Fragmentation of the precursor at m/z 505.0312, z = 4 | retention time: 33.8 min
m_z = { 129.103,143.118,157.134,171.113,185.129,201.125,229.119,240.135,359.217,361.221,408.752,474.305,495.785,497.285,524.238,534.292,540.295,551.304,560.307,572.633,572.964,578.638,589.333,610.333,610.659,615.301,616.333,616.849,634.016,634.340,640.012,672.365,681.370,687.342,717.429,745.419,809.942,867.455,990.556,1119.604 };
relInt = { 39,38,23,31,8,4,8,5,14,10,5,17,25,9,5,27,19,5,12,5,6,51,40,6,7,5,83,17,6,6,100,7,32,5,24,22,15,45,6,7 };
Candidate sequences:
* VAIDEKEIESSVKDIVSR: 99%
Modified residues: none; Chemical formula: C86H149N23O32; Precursor mass error: +10.8 ppm; Intensity explained: 85%; Bonds covered: 14 of 17; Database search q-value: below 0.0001; Organism: Nitratidesulfovibrio vulgaris; Observed mass: 2016.096 Da
Marked peaks: y3 +VSR 361.221; y4 +I 474.305; y5 +D 589.333; y6 +K 717.429; y6²⁺ 359.217; y7²⁺ +V 408.752; y9 +SS 990.556; y9²⁺ 495.785; y10 +E 1119.604; y10²⁺ 560.307; y11²⁺ +I 616.849; y12²⁺ +E 681.370; y13²⁺ +K 745.419; y13³⁺ 497.285; y14²⁺ +E 809.942; y14³⁺ 540.295; y15²⁺ +D 867.455; y15³⁺ 578.638; y16³⁺ +I 616.333; y17³⁺ +A 640.012; b2 +VA 171.113; y10-H2O²⁺ 551.304; y12-H2O²⁺ 672.365; a2 143.118; int AI-CO 157.134; int AI 185.129; int ID-CO 201.125; int ID 229.119

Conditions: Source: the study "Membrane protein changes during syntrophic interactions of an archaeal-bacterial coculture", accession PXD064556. Species in the dataset: Nitratidesulfovibrio vulgaris str. Hildenborough and Methanococcus maripaludis S2. Proteolysis: trypsin. The spectra come from Orbitrap Exploris 480, and fragmentation was by HCD.